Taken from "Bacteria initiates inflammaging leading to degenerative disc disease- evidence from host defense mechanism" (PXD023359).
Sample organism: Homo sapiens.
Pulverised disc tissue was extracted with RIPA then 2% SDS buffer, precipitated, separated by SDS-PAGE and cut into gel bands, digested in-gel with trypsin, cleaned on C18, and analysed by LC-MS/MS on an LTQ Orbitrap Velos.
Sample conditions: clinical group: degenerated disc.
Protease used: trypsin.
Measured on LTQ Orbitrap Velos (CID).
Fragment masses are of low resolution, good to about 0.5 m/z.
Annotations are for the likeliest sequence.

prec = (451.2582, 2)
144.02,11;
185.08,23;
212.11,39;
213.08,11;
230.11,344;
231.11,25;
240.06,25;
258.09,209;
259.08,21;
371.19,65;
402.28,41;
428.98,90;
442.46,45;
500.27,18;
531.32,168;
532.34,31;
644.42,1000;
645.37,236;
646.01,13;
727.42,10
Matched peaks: [(402.28, "y3 +NLR"), (531.32, "y4 +E"), (644.42, "y5 +L"), (258.09, "b2 +[+57.0215]-SI"), (371.19, "b3 +L"), (500.27, "b4 +E"), (727.42, "b6 +NL"), (240.06, "b2-18"), (230.11, "a2"), (442.46, "prec-18^2+"), (532.34, "y4 13C"), (645.37, "y5 13C")]
Likeliest peptide: [+57.0215]-SILENLR
Confidence: 65%
Neutral mass: 900.502 Da